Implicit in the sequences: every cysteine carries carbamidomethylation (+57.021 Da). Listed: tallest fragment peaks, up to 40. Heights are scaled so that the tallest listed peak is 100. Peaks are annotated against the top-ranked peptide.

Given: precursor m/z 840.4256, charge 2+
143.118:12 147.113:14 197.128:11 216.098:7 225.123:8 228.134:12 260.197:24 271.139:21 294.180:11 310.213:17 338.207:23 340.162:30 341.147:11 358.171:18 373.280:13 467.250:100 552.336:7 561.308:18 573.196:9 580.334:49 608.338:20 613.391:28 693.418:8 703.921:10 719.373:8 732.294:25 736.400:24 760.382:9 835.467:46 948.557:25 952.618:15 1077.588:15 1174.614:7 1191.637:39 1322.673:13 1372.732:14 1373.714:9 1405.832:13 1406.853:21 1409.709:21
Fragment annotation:
147.113,y1 +K
294.180,y2 +F
608.338,y5 +SNL
736.400,y6 +Q
835.467,y7 +V
948.557,y8 +I
1077.588,y9 +E
1191.637,y10 +N
1322.673,y11 +M
1409.709,y12 +S
271.139,b2 +(carb)-VQ
358.171,b3 +S
732.294,b6 +MNE
719.373,y6-NH3
1174.614,y10-NH3
760.382,y13-H2O²⁺
340.162,b3-H2O
341.147,b3-NH3
216.098,int(QS)
228.134,int(VQ)
Top hit: (carb)-VQSMNEIVQSNLFK - 99%
Modified residues: carbamylation on the N-terminus
Formula: C72H118N20O24S
Precursor mass error: +1.1 ppm
Bond coverage: 10 of 13
Protein: Dedicator of cytokinesis protein 2 (DOCK2, Q92608)
Taxon: Homo sapiens
Observed mass: 1678.837 Da

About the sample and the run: Sample organism: Homo sapiens. The study asks how much of the proteome change seen in cell-cycle-arrested human NB4 myeloid leukemia cells reflects arrest-specific stress rather than normal cell cycle regulation. Cells were arrested in G0/G1 by serum starvation, in S phase by hydroxyurea or in G2 by the CDK1 inhibitor RO-3306, in triplicate. Label-free proteomes were compared with each other and with an earlier elutriation dataset. Sample conditions: strain: NB4; material: cells; medium: RPMI-1640; method: label-free nanoLC-MS/MS, Q Exactive, Top10 HCD. Cleaved with trypsin. Fragmentation mode: HCD.